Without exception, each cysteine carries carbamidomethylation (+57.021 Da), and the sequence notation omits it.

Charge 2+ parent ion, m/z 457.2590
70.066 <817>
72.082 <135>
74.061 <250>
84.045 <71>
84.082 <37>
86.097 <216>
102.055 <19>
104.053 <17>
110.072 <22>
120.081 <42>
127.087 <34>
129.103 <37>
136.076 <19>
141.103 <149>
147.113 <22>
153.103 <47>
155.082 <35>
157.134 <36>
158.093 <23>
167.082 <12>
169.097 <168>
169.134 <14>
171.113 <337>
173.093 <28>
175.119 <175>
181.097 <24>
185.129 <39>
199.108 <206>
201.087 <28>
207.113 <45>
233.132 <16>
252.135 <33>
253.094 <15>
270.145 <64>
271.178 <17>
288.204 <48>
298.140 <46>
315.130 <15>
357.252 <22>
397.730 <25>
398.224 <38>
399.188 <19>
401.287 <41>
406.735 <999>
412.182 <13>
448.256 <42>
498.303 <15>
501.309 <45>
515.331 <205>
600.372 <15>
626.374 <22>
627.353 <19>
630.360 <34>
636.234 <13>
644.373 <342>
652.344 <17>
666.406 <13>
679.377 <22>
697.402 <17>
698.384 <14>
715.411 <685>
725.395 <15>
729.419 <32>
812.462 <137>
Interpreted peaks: 175.119 = y1 +R, 288.204 = y2 +L, 401.287 = y3 +L, 515.331 = y4 +N, 644.373 = y5 +E, 715.411 = y6 +A, 812.462 = y7 +P, 406.735 = y7 2+, 199.108 = b2 +TP, 270.145 = b3 +A, 399.188 = b4 +E, 158.093 = y1-NH3, 271.178 = y2-NH3, 498.303 = y4-NH3, 627.353 = y5-NH3, 697.402 = y6-H2O, 698.384 = y6-NH3, 397.730 = y7-H2O 2+, 398.224 = y7-NH3 2+, 181.097 = b2-H2O, 252.135 = b3-H2O, 74.061 = a1, 171.113 = a2, 448.256 = parent-H2O 2+, 141.103 = internal PA-CO, 169.097 = internal PA, 173.093 = internal AE-CO, 201.087 = internal AE, 298.140 = internal PAE, 315.130 = internal AEN, 412.182 = internal PAEN, 70.066 = immonium P, 84.045 = immonium E-H2O, 86.097 = immonium L/I, 102.055 = immonium E
Top candidate: TPAENLLR, firm
Elemental formula: C39H68N12O13 | Theoretical neutral mass: 912.5029 Da | Error: +0.6 ppm | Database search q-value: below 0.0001 | Organism: Photorhabdus laumondii | Observed mass: 912.503 Da | Stretches of unproven order: none

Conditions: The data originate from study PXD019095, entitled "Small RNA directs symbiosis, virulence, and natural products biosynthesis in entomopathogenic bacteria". Organism: Photorhabdus laumondii. Digestion protease: trypsin. Run on Q Exactive.